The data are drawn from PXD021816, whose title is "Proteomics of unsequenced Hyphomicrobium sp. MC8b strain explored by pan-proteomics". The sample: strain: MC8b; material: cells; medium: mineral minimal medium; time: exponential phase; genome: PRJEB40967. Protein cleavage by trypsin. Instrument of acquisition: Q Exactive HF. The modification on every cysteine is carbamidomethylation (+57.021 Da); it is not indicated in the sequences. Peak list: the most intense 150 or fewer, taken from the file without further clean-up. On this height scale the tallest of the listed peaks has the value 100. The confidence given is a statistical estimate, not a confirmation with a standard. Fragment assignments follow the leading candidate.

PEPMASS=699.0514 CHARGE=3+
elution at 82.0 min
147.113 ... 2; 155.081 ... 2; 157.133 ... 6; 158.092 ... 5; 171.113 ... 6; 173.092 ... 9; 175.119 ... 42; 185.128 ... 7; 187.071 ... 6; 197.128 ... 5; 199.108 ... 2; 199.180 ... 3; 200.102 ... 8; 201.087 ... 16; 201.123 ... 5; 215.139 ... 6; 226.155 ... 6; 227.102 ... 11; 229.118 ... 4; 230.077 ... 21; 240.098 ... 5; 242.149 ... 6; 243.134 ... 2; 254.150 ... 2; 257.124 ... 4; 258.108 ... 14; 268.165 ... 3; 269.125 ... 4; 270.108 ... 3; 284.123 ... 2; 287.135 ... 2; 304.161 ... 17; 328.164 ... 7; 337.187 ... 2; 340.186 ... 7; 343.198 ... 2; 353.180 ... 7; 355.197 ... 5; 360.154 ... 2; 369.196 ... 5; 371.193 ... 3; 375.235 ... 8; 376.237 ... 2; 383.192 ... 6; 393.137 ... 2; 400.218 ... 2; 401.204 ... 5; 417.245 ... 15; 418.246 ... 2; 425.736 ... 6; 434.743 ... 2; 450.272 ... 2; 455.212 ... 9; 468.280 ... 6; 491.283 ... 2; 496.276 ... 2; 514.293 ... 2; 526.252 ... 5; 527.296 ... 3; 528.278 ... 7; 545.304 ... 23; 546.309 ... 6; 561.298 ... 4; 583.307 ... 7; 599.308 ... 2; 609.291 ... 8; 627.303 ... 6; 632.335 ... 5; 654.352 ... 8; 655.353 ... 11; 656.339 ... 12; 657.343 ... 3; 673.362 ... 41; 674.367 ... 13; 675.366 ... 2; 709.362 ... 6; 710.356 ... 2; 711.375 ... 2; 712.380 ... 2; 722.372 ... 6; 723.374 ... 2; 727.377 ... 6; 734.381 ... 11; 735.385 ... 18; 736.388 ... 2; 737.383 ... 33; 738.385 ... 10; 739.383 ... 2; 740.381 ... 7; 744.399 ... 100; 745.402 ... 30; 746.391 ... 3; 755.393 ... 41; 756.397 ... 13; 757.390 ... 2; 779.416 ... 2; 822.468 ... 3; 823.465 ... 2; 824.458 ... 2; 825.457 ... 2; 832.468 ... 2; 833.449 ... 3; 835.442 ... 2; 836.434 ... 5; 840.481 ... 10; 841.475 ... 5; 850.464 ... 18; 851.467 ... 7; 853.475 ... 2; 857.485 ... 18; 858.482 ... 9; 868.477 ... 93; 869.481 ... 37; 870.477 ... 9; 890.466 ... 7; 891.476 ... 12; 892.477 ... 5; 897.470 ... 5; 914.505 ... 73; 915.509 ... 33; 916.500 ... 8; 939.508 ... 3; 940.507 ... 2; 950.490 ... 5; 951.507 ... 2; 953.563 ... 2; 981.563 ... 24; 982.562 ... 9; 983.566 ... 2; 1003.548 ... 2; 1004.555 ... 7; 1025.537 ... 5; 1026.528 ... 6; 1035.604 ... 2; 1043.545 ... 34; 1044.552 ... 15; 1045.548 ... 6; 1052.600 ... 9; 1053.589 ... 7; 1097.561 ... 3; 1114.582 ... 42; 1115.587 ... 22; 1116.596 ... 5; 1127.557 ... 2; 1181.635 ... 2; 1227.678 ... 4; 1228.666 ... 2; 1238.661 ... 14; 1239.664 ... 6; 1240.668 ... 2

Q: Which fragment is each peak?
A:
ion	m/z
AT-H2O internal	155.08
IA-CO internal	157.13
y1-NH3+	158.09
GI internal	171.11
AT internal	173.09
y1+	175.12
IA internal	185.13
DA internal	187.07
TL-H2O internal	197.13
PE-CO internal	199.11
AQ internal	200.10
AE internal	201.09
ID-CO internal	201.12
TL internal	215.14
b2+	226.16
PE internal	227.10
ID internal	229.12
AEG-H2O internal	240.10
QL internal	242.15
EI internal	243.13
QQ internal	257.12
AEG internal	258.11
y2-NH3+	287.14
y2+	304.16
y5++	337.19
PEI internal	340.19
QLE-H2O internal	353.18
b3+	355.20
b7-H2O++	369.20
QLE internal	371.19
y3-NH3+	400.22
IDAT internal	401.20
y3+	417.25
y3+ isotope	418.25
b8-H2O++	425.74
b8++	434.74
b4-H2O+	450.27
PEID internal	455.21
b4+	468.28
b9++	491.28
PEIDA internal	526.25
y4-H2O+	527.30
y4-NH3+	528.28
y4+	545.30
y4+ isotope	546.31
b5+	583.31
b6+	654.35
y5-H2O+	655.35
y5-NH3+	656.34
y5-NH3+ isotope	657.34
y5+	673.36
y5+ isotope	674.37
y5+ 2nd isotope	675.37
y6-NH3+	727.38
b7-H2O+	737.38
b7-H2O+ isotope	738.39
b7-H2O+ 2nd isotope	739.38
y6+	744.40
y6+ isotope	745.40
b7+	755.39
b7+ isotope	756.40
a8+	840.48
b8-H2O+	850.46
b8-H2O+ isotope	851.47
y7+	857.49
y7+ isotope	858.48
b8+	868.48
b8+ isotope	869.48
b8+ 2nd isotope	870.48
y8-NH3+	897.47
y8+	914.51
y8+ isotope	915.51
a9+	953.56
b9+	981.56
b9+ isotope	982.56
b9+ 2nd isotope	983.57
y9-H2O+	1025.54
y9-NH3+	1026.53
y9+	1043.55
y9+ isotope	1044.55
y9+ 2nd isotope	1045.55
b10+	1052.60
y10-NH3+	1097.56
y10+	1114.58
y10+ isotope	1115.59
y10+ 2nd isotope	1116.60
b11+	1181.64
y11+	1227.68
b12+	1238.66
b12+ isotope	1239.66
b12+ 2nd isotope	1240.67

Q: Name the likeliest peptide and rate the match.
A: KPEIDATLIAEGIAQQLER
Estimated probability: 0.99

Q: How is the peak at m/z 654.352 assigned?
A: That's b6+ at m/z 654.352, in other words the first 6 residues (KPEIDA), charge 1+.

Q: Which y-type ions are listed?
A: y1, y2, y3, y4, y5, y6, y7, y8, y9, y10 and y11.

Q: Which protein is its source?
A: Small ribosomal subunit protein uS3 (rpsC, A0A1I7NCT6, Hyphomicrobium facile), residues 108 to 126; number of other genes with the same peptide: 1.

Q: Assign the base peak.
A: It is y6+ at m/z 744.399: the last 6 residues (AQQLER), charge 1+.